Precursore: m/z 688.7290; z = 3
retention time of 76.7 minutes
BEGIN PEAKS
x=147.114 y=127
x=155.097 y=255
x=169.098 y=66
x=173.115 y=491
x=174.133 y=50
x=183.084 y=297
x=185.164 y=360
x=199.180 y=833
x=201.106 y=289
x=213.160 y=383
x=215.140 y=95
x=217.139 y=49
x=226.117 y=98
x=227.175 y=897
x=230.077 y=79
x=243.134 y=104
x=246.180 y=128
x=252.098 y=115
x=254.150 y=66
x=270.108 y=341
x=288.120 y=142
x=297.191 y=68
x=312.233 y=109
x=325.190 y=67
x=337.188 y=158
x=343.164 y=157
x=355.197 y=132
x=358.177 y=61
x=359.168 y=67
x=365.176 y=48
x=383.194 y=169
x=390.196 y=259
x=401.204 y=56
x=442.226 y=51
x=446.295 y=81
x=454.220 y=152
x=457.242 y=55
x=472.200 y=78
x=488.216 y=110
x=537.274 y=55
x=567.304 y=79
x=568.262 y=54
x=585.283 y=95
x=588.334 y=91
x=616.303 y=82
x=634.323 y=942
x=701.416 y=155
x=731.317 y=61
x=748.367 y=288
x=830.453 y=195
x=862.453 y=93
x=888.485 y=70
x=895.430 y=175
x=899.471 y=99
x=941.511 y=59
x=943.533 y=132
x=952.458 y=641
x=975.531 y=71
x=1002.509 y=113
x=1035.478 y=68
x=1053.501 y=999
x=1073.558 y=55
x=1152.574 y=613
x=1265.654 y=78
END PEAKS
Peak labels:
147.114 → y1
246.180 → y2
446.295 → y4
888.485 → y8
1002.509 → y9
1073.558 → y10
537.274 → y10^2
213.160 → b2
312.233 → b3
215.140 → y4-17^2
185.164 → a2
Ranking:
1. VIVLPAGVELANNDNVVTVK (90%)
Modified residues: none
Monoisotopic mass: 2063.1627 Da
Precursor error: +1.2 ppm
Bond coverage: 8 of 19
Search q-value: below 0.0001
Source protein: Large ribosomal subunit protein uL6 (rplF, Q04MM1)
Location: 8-27
Protein's organism: Streptococcus pneumoniae
Observed mass: 2063.165 Da

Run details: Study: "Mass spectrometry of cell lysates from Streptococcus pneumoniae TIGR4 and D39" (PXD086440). Organisms in this study: Streptococcus pneumoniae TIGR4 and Streptococcus pneumoniae D39. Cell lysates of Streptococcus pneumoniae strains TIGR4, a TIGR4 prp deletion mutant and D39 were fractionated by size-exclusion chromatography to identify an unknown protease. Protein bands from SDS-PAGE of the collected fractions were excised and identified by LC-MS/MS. The sample: strain: TIGR4; genotype: wild type; material: cell lysate; extract: size-exclusion fractions 4-5, >10 kDa, SDS-PAGE band. Protease for the digest: trypsin. Spectra from Q Exactive HF.